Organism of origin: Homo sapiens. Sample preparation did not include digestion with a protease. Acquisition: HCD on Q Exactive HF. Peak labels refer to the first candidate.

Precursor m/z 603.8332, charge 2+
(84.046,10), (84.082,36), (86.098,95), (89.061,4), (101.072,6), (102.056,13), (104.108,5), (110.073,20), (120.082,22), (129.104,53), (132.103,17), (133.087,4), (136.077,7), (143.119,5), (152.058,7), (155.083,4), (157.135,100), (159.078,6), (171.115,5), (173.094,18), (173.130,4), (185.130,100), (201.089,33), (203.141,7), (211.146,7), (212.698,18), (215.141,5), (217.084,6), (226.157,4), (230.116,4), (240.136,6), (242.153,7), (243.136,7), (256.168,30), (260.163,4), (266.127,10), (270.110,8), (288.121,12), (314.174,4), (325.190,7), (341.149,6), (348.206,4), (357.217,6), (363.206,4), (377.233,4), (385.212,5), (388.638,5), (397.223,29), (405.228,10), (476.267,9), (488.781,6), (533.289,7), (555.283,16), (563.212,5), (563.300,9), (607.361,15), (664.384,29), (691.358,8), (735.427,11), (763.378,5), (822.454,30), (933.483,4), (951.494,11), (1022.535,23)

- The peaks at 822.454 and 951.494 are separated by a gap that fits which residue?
  Observed difference: 129.040. Matching residue: glutamate (E). Residue mass: 129.043.

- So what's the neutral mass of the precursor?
  1205.652 Da = 2 × (m/z − 1.00728).

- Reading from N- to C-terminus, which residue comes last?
  Leucine or isoleucine [L/I].

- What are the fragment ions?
  b2 185.13
a2 157.14
immonium L/I 86.10
internal AE 201.09
y8 822.45
b3 256.17
y6 664.38
y3 397.22
y10 1022.54
immonium H 110.07
internal AE-CO 173.09
y1 132.10
y5 607.36
immonium E 102.06
internal AES 288.12
y9 951.49
y7 735.43
internal HQ 266.13
immonium E-H2O 84.05
internal GPLH 405.23
internal PLHQ 476.27
internal AES-H2O 270.11
y2-NH3 243.14
internal PL 211.15
y2-H2O 242.15
internal ES 217.08
a4 357.22
immonium Q 101.07
internal SA 159.08
b4 385.21
y2 260.16
y9-H2O 933.48
internal GP 155.08
internal LAE 314.17
internal PLH 348.21

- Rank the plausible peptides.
  ALAESAGPLHQL, probability 99%

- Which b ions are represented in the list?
  b2, b3 and b4.

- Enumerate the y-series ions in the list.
  y1, y2, y3, y5, y6, y7, y8, y9 and y10.

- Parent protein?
  Zinc transporter ZIP1 (SLC39A1, Q9NY26), residues 259 to 270.

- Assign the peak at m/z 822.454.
  The ion observed at m/z 822.454 is y8. It represents the last 8 residues (SAGPLHQL), charge 1+.